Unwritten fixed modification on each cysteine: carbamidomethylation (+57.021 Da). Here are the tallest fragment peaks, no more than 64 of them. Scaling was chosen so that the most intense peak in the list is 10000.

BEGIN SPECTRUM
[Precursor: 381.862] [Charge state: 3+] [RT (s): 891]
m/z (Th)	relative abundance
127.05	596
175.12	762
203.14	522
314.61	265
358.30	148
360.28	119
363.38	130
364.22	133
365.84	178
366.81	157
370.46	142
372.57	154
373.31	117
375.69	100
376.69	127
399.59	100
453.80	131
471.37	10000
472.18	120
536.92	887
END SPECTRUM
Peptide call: AMYQQHPIR (very high, 98%)
Matched intensity: 78%
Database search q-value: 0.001
Protein: Peptidase M16 family protein (NWMN_1188, A0A0H3K8A8)
Position in protein: 161-169
Organism: Staphylococcus aureus
Measured neutral mass: 1142.564 Da
Annotation:
471.37: y7++
536.92: y8++
203.14: b2
314.61: y7+++

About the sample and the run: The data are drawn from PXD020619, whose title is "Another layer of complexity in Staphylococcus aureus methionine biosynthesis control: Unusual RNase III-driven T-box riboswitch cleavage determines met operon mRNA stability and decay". Sample source (organism): Staphylococcus aureus subsp. aureus str. Newman. The sample: strain: Newman; material: cells; medium: chemically defined medium without methionine; treatment: methionine addition after methionine deprivation; dose: 10 mM methionine; time: 240 min after methionine addition; method: Orbitrap Elite, label-free. Proteins were proteolysed with trypsin. Ion dissociation was performed by CID. Fragments were measured at unit resolution, so match them within 0.5 m/z.